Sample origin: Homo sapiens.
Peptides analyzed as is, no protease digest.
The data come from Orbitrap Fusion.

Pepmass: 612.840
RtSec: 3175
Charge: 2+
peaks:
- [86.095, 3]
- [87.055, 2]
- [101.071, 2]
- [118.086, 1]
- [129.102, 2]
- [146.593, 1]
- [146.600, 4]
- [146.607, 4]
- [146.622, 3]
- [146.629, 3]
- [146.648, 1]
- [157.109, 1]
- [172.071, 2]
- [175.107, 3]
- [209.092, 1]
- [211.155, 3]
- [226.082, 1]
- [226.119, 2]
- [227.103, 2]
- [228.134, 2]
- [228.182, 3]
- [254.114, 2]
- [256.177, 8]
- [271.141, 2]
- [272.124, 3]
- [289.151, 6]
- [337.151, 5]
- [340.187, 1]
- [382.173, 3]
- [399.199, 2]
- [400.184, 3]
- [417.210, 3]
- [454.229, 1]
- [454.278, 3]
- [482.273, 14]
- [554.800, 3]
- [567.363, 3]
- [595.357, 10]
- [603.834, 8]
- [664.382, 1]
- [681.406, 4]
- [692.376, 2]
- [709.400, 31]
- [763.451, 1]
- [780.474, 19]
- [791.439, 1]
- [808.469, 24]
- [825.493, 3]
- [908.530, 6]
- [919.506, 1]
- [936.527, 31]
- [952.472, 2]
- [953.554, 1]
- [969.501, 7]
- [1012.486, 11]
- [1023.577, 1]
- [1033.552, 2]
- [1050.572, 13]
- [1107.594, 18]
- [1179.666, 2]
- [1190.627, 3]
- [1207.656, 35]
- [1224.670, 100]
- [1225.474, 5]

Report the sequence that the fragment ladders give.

The precursor ion at m/z 612.840 carries charge 2+, so its neutral mass is 1223.665 Da.

With water plus a proton (19.018) as the starting point, the y ladder from the C-terminus reads:
y1 118.086: +99.068 = V
y2 175.107: +57.021 = G
y3 289.151: +114.044 = N
y4 417.210: +128.059 = Q
y? 969.501: +552.291 = unidentified residues
The whole peptide (MH+) lies 255.17 above the last y ion, matching perhaps R + V (order unknown)

From the N-terminus, the b series, with one proton (1.007) as its origin:
b2 256.177: +255.170 = perhaps R + V (order unknown)
b4 482.273: +226.096 = perhaps E + P (order unknown)
b5 595.357: +113.084 = L/I
b6 709.400: +114.043 = N
b7 808.469: +99.069 = V
b8 936.527: +128.058 = Q
b9 1050.572: +114.045 = N
b10 1107.594: +57.022 = G
Subtracting water and the last b ion from MH+: 99.07 = V

Partial sequence: [255.170][226.096]LNVQNGV. Leu and Ile weigh the same, so both are written L.

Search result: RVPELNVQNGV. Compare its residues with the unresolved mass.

- RV: calculated 255.170, observed 255.170
- PE: calculated 226.095, observed 226.096
Its calculated mass is 1223.662 Da, and the precursor gives 1223.665.

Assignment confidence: near certain, 99%
Assignments: 118.086: y1+; 175.107: y2+; 289.151: y3+; 417.210: y4+; 969.501: y9+; 256.177: b2+; 482.273: b4+; 595.357: b5+; 709.400: b6+; 808.469: b7+; 936.527: b8+; 1050.572: b9+; 1107.594: b10+; 271.141: y3-H2O+; 272.124: y3-NH3+; 399.199: y4-H2O+; 400.184: y4-NH3+; 952.472: y9-NH3+; 692.376: b6-NH3+; 791.439: b7-NH3+; 919.506: b8-NH3+; 1033.552: b9-NH3+; 228.182: a2+; 454.278: a4+; 567.363: a5+; 681.406: a6+; 780.474: a7+; 908.530: a8+; 603.834: p-H2O++; 1224.670: p+; 172.071: internal NG; 209.092: internal PE-H2O; 227.103: internal PE; 228.134: internal LN; 340.187: internal PEL; 454.229: internal PELN; 86.095: imm(L/I); 87.055: imm(N); 101.071: imm(Q)